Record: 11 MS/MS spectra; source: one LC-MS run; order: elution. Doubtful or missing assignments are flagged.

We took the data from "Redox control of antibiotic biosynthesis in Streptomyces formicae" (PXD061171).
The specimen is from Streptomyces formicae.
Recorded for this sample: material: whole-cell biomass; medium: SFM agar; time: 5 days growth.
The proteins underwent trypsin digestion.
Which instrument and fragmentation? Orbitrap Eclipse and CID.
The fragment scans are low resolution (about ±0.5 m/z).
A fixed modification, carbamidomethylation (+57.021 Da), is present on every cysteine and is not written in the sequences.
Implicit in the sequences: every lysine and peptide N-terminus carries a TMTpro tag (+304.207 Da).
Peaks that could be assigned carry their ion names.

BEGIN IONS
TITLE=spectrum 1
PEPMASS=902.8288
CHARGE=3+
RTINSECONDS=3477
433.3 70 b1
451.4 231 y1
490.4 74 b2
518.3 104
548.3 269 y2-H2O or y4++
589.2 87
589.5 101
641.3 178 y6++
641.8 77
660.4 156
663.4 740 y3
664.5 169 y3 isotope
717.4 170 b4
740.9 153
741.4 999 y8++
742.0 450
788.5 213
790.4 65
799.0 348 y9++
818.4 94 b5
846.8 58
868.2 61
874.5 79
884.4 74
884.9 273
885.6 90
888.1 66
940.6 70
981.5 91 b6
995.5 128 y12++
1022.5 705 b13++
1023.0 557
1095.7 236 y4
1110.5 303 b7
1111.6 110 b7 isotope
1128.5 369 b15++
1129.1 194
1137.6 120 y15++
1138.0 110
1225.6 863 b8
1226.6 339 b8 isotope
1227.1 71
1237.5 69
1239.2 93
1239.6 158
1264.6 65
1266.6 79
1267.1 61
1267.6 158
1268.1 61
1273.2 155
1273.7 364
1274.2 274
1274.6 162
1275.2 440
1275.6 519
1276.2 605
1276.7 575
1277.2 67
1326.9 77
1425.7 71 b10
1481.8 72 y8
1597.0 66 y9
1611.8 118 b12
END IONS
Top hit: QGNITYEN(deam)AESVKPDK, 0.99
PTMs: deamidation on N8 | Bond coverage: 11 of 15

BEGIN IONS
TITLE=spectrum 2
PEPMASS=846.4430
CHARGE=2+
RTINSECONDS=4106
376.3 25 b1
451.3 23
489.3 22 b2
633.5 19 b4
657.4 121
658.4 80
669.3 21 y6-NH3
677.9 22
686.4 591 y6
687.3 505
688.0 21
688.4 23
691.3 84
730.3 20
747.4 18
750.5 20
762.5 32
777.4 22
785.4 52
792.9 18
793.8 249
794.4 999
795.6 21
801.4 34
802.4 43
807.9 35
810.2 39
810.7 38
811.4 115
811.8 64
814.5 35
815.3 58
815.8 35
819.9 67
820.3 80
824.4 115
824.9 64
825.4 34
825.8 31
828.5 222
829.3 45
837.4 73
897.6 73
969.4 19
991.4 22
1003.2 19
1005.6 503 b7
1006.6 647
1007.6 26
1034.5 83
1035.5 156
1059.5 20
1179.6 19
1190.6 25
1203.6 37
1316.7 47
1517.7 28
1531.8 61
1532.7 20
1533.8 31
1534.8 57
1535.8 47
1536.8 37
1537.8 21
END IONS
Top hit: ALGSWADPSPETR at M+1, 0.95
PTMs: only the fixed ones | Bond coverage: 4 of 12

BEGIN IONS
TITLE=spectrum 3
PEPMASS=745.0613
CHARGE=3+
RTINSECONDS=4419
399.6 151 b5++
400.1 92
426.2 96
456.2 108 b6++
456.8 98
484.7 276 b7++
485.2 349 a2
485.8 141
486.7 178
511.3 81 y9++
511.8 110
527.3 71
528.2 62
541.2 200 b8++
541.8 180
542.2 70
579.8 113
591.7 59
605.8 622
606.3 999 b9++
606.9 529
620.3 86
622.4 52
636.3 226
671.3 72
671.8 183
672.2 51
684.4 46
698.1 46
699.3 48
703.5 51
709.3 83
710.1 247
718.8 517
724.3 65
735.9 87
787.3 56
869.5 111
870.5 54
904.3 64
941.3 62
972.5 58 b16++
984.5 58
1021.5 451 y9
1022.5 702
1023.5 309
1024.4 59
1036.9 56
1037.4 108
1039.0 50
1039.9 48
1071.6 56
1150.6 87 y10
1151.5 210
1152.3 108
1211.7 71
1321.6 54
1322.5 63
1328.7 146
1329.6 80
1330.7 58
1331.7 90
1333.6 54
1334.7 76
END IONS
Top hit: AHAVDLGLEPDEYAASLR at M+2, 0.70

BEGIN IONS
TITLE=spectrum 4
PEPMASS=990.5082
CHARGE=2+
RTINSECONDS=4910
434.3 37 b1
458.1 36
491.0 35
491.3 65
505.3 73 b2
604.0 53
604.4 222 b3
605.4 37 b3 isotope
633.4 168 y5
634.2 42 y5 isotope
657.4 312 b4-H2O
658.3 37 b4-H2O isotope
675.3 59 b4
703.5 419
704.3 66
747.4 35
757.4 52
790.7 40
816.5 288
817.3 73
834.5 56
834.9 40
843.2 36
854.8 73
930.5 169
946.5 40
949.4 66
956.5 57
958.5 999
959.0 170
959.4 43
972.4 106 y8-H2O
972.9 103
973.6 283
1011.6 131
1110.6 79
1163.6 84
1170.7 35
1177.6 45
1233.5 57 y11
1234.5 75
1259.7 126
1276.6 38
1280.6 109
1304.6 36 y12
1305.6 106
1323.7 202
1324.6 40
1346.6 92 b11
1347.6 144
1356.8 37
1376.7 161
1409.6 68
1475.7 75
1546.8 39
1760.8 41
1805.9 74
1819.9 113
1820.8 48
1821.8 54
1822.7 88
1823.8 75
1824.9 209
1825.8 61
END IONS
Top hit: EAVAAGADEIDMVIDR at M+1, 0.70

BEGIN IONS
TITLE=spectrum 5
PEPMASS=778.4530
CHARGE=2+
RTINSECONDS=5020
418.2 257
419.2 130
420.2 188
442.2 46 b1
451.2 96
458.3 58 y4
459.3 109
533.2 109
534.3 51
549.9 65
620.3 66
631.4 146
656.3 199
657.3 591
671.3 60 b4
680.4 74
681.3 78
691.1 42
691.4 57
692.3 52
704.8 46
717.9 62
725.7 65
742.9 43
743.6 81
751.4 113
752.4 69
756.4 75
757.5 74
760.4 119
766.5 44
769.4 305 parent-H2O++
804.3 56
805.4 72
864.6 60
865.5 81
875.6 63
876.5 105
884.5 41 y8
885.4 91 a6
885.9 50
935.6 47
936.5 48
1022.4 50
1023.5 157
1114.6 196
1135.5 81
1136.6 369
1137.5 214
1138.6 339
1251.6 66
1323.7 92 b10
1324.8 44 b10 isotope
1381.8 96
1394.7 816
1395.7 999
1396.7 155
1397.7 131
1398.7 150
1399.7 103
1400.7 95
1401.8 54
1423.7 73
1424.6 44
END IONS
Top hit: HGGDEILALLGR at M+1, 0.30; or DIARIYTLMR, 0.15

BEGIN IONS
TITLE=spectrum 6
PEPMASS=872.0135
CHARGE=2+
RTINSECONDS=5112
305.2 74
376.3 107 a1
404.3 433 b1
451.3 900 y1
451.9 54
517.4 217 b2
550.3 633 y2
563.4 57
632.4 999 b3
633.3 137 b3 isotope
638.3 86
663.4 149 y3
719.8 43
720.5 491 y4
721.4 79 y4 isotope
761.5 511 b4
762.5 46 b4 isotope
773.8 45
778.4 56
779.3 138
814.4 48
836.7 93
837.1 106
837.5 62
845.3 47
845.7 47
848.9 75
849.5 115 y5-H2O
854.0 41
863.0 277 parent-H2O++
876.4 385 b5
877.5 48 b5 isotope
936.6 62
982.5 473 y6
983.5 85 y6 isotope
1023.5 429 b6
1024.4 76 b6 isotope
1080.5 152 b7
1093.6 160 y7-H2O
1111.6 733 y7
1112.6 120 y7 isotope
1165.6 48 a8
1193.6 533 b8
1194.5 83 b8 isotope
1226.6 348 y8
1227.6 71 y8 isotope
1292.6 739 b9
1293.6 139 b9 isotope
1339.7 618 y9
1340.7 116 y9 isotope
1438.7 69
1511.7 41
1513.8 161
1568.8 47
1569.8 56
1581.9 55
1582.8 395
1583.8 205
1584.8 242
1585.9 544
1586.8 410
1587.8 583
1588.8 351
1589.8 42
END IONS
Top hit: VLDEN(deam)FGIVK, 0.99
PTMs: deamidation on N5 | Bond coverage: 9 of 9

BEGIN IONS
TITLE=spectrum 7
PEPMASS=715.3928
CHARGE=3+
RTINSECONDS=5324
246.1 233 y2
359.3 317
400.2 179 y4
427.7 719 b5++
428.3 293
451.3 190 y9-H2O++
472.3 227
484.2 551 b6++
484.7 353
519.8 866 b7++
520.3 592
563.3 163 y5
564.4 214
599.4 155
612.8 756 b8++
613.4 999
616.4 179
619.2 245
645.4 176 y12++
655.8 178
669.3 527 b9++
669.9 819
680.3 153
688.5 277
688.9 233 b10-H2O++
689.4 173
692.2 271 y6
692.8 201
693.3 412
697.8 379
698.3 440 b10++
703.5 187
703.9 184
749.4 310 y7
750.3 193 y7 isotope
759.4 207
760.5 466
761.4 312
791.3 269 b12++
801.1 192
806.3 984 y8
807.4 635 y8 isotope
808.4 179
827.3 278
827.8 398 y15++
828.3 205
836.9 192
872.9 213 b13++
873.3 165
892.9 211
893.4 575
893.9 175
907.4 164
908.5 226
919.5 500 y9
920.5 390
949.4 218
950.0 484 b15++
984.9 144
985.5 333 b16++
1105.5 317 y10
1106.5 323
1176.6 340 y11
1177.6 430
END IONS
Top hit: ALIDHIAWIGGEYPGAR at M+1, 0.99
PTMs: only the fixed ones | Bond coverage: 12 of 16

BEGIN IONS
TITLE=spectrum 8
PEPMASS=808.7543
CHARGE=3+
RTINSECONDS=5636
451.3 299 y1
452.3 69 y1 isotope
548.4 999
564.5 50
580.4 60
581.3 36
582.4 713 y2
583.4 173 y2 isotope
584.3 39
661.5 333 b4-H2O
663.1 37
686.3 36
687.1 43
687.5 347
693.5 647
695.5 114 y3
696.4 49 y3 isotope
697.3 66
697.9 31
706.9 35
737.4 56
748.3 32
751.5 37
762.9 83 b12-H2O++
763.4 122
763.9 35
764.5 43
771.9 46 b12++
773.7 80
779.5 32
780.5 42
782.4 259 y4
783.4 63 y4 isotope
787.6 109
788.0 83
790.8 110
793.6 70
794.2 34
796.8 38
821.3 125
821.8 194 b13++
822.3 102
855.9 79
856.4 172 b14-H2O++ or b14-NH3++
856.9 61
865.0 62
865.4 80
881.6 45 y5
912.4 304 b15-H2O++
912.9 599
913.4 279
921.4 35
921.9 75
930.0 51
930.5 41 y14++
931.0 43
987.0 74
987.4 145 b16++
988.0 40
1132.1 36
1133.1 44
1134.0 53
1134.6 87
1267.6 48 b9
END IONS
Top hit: TTGDISDSWGSMVSIMK at M+1, 0.90
PTMs: only the fixed ones | Bond coverage: 7 of 16

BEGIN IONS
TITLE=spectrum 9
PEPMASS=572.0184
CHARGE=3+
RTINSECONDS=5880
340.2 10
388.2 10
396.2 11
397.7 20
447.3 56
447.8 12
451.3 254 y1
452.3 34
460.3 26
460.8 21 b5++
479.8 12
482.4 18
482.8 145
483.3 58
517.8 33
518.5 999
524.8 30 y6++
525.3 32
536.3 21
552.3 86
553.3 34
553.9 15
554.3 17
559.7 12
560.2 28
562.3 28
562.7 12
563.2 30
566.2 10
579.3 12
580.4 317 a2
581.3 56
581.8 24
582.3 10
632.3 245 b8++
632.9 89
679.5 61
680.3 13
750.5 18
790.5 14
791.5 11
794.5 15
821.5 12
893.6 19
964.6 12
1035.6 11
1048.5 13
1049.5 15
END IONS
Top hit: FRGRVIDNK at M+1, 0.70; or FRGRVIDN(deam)K, 0.05

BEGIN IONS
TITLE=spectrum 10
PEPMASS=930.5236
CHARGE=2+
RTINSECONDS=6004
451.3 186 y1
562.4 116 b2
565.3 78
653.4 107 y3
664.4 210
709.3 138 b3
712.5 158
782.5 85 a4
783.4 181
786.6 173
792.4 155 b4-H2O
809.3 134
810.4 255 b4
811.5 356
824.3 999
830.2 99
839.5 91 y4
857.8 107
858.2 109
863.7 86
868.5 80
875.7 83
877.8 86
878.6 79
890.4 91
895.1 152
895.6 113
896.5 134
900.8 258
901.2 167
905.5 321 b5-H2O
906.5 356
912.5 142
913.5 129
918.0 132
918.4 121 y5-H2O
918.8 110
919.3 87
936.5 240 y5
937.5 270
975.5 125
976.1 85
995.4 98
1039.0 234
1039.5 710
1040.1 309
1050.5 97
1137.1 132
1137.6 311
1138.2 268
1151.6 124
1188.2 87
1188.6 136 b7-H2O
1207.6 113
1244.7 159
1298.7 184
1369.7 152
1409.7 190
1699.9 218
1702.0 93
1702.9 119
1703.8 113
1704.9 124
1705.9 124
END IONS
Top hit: WAFTLPWSDK at M+1, 0.90
PTMs: only the fixed ones | Bond coverage: 7 of 9

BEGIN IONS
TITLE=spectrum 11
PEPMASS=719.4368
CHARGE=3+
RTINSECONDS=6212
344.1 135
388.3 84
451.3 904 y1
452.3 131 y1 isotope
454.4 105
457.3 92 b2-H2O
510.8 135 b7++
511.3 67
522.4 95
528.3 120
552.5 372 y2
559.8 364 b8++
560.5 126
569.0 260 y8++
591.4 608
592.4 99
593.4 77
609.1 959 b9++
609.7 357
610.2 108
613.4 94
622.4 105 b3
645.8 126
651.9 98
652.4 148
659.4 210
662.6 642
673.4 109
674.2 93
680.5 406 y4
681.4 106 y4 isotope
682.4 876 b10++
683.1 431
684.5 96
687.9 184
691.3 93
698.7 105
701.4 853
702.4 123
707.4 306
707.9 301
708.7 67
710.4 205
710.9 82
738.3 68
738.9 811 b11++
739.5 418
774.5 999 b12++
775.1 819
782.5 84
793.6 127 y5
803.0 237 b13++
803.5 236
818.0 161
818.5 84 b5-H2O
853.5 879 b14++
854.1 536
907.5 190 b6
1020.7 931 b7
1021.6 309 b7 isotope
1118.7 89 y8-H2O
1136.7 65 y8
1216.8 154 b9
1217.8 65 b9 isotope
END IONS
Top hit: VAFVN(deam)ALPVFIAGTK, 0.95
PTMs: deamidation on N5 | Bond coverage: 10 of 14